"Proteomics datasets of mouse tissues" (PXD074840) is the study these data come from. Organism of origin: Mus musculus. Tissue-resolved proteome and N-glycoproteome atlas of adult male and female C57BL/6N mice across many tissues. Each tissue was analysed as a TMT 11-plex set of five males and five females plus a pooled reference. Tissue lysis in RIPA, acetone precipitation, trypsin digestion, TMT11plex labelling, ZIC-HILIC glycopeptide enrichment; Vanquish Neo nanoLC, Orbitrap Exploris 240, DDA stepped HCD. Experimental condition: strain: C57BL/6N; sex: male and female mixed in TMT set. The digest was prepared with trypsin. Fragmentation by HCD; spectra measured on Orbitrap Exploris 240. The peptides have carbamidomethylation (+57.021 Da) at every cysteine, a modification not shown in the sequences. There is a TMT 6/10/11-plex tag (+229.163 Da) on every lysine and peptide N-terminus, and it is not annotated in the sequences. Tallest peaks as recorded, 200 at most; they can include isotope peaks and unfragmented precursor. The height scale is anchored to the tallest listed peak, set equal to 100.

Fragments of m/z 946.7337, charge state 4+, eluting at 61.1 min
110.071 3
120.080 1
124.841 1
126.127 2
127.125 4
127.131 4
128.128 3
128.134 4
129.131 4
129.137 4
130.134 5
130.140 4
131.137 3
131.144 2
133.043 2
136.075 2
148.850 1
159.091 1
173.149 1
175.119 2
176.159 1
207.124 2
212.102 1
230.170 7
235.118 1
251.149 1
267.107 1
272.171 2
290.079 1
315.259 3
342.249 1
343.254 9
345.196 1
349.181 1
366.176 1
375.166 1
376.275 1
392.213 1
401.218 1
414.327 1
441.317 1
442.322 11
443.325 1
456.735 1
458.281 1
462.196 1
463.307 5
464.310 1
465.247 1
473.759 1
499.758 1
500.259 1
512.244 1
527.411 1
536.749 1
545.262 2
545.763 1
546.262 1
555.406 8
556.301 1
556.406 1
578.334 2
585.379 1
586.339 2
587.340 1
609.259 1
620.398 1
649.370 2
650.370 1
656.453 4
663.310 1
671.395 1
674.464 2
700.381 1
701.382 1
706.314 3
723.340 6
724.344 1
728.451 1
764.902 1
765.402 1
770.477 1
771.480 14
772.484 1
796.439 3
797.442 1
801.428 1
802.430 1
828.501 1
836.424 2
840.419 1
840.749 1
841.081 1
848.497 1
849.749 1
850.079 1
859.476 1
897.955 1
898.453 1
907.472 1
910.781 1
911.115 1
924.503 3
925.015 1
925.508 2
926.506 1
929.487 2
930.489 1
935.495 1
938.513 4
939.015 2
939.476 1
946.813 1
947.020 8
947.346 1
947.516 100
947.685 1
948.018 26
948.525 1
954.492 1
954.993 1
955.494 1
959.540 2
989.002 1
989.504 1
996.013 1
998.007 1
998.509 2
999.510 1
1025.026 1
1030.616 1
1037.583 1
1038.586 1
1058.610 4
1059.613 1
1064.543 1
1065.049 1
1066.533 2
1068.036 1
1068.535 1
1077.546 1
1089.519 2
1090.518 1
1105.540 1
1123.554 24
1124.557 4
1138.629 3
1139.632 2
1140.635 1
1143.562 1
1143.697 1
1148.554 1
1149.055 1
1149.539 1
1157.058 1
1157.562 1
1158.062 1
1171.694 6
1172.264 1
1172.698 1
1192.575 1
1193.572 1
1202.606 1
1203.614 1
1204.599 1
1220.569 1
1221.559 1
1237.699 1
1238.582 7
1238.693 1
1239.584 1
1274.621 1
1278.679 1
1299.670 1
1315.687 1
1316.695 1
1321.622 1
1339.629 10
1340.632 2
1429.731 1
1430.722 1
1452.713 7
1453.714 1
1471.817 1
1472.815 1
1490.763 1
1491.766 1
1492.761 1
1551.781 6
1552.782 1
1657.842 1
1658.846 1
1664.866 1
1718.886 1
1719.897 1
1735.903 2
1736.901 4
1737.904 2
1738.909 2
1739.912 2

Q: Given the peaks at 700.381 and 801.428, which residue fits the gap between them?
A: Observed 101.047, residue mass 101.048, matched to threonine (T).

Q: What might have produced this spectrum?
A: DIQNTQCLLNVEHLSASCPHVTLQFADSK (99%)

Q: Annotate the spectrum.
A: 110.071: immonium H, 120.080: immonium F, 126.127: reporter, 127.125: reporter, 127.131: reporter, 128.128: reporter, 128.134: reporter, 129.131: reporter, 129.137: reporter, 130.134: reporter, 130.140: reporter, 131.137: reporter, 131.144: reporter, 133.043: immonium C(cam), 230.170: whole tag, 345.196: b1, 376.275: y1, 458.281: b2, 463.307: y2, 464.310: y2 isotope, 578.334: y3, 586.339: b3, 587.340: b3 isotope, 649.370: y4, 650.370: y4 isotope, 700.381: b4, 701.382: b4 isotope, 796.439: y5, 797.442: y5 isotope, 801.428: b5, 802.430: b5 isotope, 849.749: b20+++, 850.079: b20+++ isotope, 897.955: b13++, 898.453: b13++ isotope, 907.472: y6-NH3, 924.503: y6, 925.508: y6 isotope, 926.506: y6 2nd isotope, 929.487: b6, 930.489: b6 isotope, 954.492: b14++, 954.993: b14++ isotope, 955.494: b14++ 2nd isotope, 989.002: b15-H2O++, 989.504: b15-H2O++ isotope, 998.007: b15++, 1037.583: y7, 1038.586: y7 isotope, 1068.036: b17-H2O++, 1068.535: b17-H2O++ isotope, 1089.519: b7, 1090.518: b7 isotope, 1138.629: y8, 1139.632: y8 isotope, 1140.635: y8 2nd isotope, 1148.554: b18-NH3++, 1149.055: b18-NH3++ isotope, 1157.058: b18++, 1157.562: b18++ isotope, 1158.062: b18++ 2nd isotope, 1202.606: b8, 1203.614: b8 isotope, 1237.699: y9, 1238.693: y9 isotope, 1315.687: b9, 1316.695: b9 isotope, 1429.731: b10, 1430.722: b23++, 1471.817: y11, 1472.815: y11 isotope, 1657.842: b12, 1658.846: b12 isotope, 1718.886: y13, 1719.897: y13 isotope
Apparently also in the isolation window: LVITNGMVIPNYSSR (2+, m/z 947.03): 175.119: y1, 349.181: y3, 442.322: b2, 512.244: y4, 555.406: b3, 656.453: b4, 723.340: y6, 836.424: y7, 935.495: y8, 1066.533: y9, 1123.554: y10